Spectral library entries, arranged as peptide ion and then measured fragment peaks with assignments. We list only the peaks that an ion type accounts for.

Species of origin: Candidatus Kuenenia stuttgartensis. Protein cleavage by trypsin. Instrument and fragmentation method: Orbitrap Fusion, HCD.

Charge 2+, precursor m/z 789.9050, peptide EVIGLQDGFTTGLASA
Masse 120.082, Int. 346 (imm F)
Masse 159.077, Int. 512 (y(2)-H2O)
Masse 177.088, Int. 931 (y(2))
Masse 201.125, Int. 434 (a(2))
Masse 229.120, Int. 512 (b(2))
Masse 230.115, Int. 183 (y(3)-H2O)
Masse 242.151, Int. 511 (int(GLA))
Masse 248.125, Int. 213 (y(3))
Masse 324.194, Int. 177 (b(3)-H2O)
Masse 343.199, Int. 326 (y(4)-H2O)
Masse 381.215, Int. 332 (b(4)-H2O)
Masse 399.226, Int. 306 (b(4))
Masse 412.258, Int. 999 (int(IGLQ))
Masse 494.300, Int. 163 (b(5)-H2O)
Masse 512.310, Int. 135 (b(5))
Masse 812.419, Int. 127 (b(8))
Masse 959.488, Int. 207 (b(9))
Masse 1200.595, Int. 332 (b(12)-H2O)
Masse 1218.606, Int. 394 (b(12))
Assignment confidence: 0.99

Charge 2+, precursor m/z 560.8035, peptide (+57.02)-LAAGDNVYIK
Masse 129.103, Int. 152 (y(1)-H2O)
Masse 130.087, Int. 36 (y(1)-NH3)
Masse 136.077, Int. 80 (imm Y)
Masse 143.119, Int. 999 (a(1))
Masse 147.114, Int. 90 (y(1))
Masse 214.156, Int. 561 (a(2))
Masse 242.151, Int. 234 (b(2))
Masse 260.198, Int. 44 (y(2))
Masse 313.188, Int. 26 (b(3))
Masse 386.169, Int. 30 (int(GDNV))
Masse 423.262, Int. 160 (y(3))
Masse 522.331, Int. 26 (y(4))
Masse 636.375, Int. 72 (y(5))
Masse 698.352, Int. 43 (b(7))
Masse 751.402, Int. 25 (y(6))
Masse 808.424, Int. 200 (y(7))
Masse 861.411, Int. 24 (b(8))
Masse 879.462, Int. 623 (y(8))
Masse 950.499, Int. 348 (y(9))
Assignment confidence: 0.85

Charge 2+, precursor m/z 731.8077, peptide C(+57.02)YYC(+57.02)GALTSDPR
Masse 133.044, Int. 35 (a(1))
Masse 136.077, Int. 73 (imm Y)
Masse 175.120, Int. 41 (y(1))
Masse 254.163, Int. 14 (y(2)-H2O)
Masse 255.147, Int. 29 (y(2)-NH3)
Masse 272.173, Int. 999 (y(2))
Masse 289.098, Int. 24 (int(C(+57.02)GA))
Masse 296.108, Int. 471 (a(2))
Masse 324.103, Int. 243 (b(2))
Masse 381.125, Int. 16 (int(YC(+57.02)G))
Masse 402.183, Int. 10 (int(C(+57.02)GAL))
Masse 452.162, Int. 16 (int(YC(+57.02)GA))
Masse 459.172, Int. 19 (a(3))
Masse 474.234, Int. 12 (y(4))
Masse 487.167, Int. 137 (b(3))
Masse 575.282, Int. 59 (y(5))
Masse 647.200, Int. 11 (b(4))
Masse 688.366, Int. 73 (y(6))
Masse 747.263, Int. 16 (a(6))
Masse 759.404, Int. 41 (y(7))
Masse 775.258, Int. 24 (b(6))
Masse 816.426, Int. 203 (y(8))
Masse 976.457, Int. 215 (y(9))
Masse 1139.521, Int. 232 (y(10))
Masse 1173.442, Int. 11 (b(10)-H2O)
Masse 1302.585, Int. 11 (y(11))
Assignment confidence: 0.99